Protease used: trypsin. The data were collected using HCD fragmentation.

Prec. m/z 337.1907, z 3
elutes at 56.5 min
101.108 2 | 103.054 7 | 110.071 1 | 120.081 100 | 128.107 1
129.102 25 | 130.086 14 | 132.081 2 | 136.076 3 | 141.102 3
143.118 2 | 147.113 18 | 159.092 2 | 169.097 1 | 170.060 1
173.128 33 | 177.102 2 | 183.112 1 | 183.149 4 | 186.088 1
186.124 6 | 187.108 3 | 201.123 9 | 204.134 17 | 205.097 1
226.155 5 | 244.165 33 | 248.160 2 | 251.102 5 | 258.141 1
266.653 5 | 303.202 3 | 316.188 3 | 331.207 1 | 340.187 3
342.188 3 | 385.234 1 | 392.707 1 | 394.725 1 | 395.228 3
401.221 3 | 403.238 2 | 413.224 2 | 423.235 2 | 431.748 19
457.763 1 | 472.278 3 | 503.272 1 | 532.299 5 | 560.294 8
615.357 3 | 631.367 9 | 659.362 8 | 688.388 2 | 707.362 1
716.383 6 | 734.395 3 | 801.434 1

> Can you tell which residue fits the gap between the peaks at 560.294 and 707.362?
gap=147.068; residue=phenylalanine (F); residue mass=147.068

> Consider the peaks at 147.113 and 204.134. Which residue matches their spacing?
The observed gap, 57.021, agrees with the residue mass of glycine (G), 57.021.

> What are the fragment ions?
y1 147.11 | y2 204.13 | y3 303.20 | y7 2+ 403.24 | y8 2+ 431.75 | b2 205.10 | b5 560.29 | b6 707.36 | y1-H2O 129.10 | y1-NH3 130.09 | y2-H2O 186.12 | y2-NH3 187.11 | y7-NH3 2+ 394.73 | y8-NH3 2+ 423.24 | a2 177.10 | a5 532.30 | GQ internal 186.09 | GQR internal 342.19 | GQRA internal 413.22 | QRAF internal 503.27 | imm(K) 101.11 | imm(F) 120.08

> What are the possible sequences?
FGQRAFVGK, 99%